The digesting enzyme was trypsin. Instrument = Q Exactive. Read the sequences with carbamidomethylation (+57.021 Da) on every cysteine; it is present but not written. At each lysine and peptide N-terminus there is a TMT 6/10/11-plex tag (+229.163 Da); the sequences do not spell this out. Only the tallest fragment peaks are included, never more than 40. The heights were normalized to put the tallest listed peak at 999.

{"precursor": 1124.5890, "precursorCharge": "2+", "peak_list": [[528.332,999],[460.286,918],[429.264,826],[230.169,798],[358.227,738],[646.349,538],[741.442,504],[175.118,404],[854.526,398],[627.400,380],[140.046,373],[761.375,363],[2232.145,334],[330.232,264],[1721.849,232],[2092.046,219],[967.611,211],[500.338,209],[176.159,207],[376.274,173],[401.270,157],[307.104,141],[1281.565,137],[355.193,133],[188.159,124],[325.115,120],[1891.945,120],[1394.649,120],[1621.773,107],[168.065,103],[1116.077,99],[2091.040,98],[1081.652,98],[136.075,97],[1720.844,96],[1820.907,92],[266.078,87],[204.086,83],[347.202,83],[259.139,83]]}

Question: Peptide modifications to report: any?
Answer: None.

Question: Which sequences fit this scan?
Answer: QAVVNLINYQDDADLATR (99%)

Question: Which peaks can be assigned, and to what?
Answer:
- 528.332: b3
- 460.286: y4
- 429.264: b2
- 230.169: cleaved tag
- 358.227: b1
- 646.349: y6
- 741.442: b5
- 175.118: y1
- 854.526: b6
- 627.400: b4
- 761.375: y7
- 330.232: a1
- 967.611: b7
- 500.338: a3
- 401.270: a2
- 1281.565: y11
- 1394.649: y12
- 1621.773: y14
- 1116.077: parent-NH3²⁺
- 1081.652: b8
- 136.075: imm. Y
- 1720.844: y15
- 347.202: y3
- 259.139: y2-NH3

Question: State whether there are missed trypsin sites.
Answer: The peptide contains none.